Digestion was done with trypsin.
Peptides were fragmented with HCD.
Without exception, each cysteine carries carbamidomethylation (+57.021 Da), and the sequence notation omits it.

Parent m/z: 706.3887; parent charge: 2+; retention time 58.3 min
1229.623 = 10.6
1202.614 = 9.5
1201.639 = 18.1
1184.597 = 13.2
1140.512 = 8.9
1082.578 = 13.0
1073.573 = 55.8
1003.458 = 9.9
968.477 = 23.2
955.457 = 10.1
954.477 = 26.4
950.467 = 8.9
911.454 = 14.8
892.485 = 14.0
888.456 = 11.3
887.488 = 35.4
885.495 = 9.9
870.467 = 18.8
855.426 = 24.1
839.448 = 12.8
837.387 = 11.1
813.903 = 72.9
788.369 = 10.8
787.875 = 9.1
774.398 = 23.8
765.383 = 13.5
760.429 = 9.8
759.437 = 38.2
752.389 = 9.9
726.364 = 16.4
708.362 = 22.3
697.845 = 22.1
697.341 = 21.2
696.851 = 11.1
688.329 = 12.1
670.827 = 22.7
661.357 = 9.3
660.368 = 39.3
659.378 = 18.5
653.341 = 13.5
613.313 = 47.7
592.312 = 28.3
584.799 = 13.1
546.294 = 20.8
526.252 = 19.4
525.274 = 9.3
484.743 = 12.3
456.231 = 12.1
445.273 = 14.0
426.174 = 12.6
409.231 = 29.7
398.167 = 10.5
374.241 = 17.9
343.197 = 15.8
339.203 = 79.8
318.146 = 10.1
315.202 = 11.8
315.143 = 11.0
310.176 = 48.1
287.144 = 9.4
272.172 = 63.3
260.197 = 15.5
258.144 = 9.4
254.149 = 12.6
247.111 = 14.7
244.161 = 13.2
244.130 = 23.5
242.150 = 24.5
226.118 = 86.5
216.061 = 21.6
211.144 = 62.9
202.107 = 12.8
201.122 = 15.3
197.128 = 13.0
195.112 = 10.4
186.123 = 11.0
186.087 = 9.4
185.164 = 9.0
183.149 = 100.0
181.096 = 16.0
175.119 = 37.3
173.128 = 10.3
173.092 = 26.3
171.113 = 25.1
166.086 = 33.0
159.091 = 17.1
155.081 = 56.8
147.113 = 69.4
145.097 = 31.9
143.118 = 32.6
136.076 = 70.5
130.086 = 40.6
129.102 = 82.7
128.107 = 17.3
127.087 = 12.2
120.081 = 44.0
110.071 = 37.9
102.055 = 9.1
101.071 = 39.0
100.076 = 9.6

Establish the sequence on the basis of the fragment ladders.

The precursor appears at m/z 706.3887 with charge 2+; its neutral mass is 1410.763 Da.

Starting from water plus a proton (19.018), the y series reads from the C-terminus:
y1 147.113: +128.095 = K
y2 260.197: +113.084 = L/I
y3 374.241: +114.044 = N
y4 445.273: +71.032 = A
y6 660.368: +215.095 = a gap that fits N + T, or Q + S (order open)
y7 759.437: +99.069 = V
y8 887.488: +128.051 = Q
y9 1073.573: +186.085 = W
y10 1201.639: +128.066 = Q
Gap between the last y ion and the whole peptide (MH+): 210.13 = a gap that fits L/I + P (order open)

b series, read from the N-terminus, beginning at a proton (1.007):
b2 211.144: +210.137 = a gap that fits L/I + P (order open)
b3 339.203: +128.059 = Q
b5 653.341: +314.138 = a gap that fits Q + W (order open)

From these steps alone: [210.137 Da]QWQV[215.095 Da]ANLK. I and L are not distinguished.

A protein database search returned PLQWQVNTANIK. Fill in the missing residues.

210.137 = PL (calculated 210.137)
215.095 = NT (calculated 215.091)
Whole peptide: calculated 1410.762 Da, measured 1410.763.

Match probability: 99%
Annotated peaks:
m/z 101.071: Imm-Q
m/z 129.102: y1-H2O
m/z 130.086: y1-NH3
m/z 147.113: y1
m/z 159.091: Imm-W
m/z 183.149: a2
m/z 211.144: b2
m/z 260.197: y2
m/z 339.203: b3
m/z 374.241: y3
m/z 445.273: y4
m/z 592.312: y10-H2O 2+
m/z 653.341: b5
m/z 660.368: y6
m/z 759.437: y7
m/z 870.467: y8-NH3
m/z 887.488: y8
m/z 950.467: b8-NH3
m/z 1073.573: y9
m/z 1184.597: y10-NH3
m/z 1201.639: y10